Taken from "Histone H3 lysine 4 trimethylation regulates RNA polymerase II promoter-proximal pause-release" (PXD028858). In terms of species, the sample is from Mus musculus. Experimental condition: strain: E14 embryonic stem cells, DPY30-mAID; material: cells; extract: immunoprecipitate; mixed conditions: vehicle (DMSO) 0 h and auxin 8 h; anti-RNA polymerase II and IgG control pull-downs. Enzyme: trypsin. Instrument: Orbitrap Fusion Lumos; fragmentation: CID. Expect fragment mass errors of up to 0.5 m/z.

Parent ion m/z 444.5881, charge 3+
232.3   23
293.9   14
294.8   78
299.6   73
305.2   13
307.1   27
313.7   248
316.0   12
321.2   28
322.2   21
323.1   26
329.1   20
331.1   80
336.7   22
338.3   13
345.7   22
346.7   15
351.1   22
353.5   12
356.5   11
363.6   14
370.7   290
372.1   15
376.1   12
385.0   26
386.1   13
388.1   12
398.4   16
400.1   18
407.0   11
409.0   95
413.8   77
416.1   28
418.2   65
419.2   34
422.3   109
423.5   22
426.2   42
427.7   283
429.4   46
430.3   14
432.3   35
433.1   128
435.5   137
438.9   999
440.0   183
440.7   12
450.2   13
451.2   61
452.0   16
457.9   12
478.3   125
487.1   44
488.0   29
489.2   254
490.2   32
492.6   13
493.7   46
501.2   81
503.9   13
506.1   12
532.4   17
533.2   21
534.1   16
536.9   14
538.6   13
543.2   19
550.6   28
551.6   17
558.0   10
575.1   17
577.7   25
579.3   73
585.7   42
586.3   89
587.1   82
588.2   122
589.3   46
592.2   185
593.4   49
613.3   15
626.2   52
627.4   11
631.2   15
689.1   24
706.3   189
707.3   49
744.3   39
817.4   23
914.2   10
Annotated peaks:
331.1 → y3
478.3 → y4
592.2 → y5
706.3 → y6
422.3 → y7++
418.2 → b1
489.2 → b2
626.2 → b3
313.7 → b3++
370.7 → b4++
427.7 → b5++
501.2 → b6++
579.3 → b8++
438.9 → precursor-H2O+++
490.2 → b2 13C
593.4 → y5 13C
627.4 → b3 13C
707.3 → y6 13C
ID: [TMTpro]-LAHNNFVGR
Certainty: 0.99
Alternatives: none close
Monoisotopic mass: 1330.7431 Da | Intensity explained: 57% | Backbone bonds with an ion: 7 of 8 | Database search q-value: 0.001 | Precursor neutral mass: 1330.742 Da | Order not shown by the fragments: V7-G8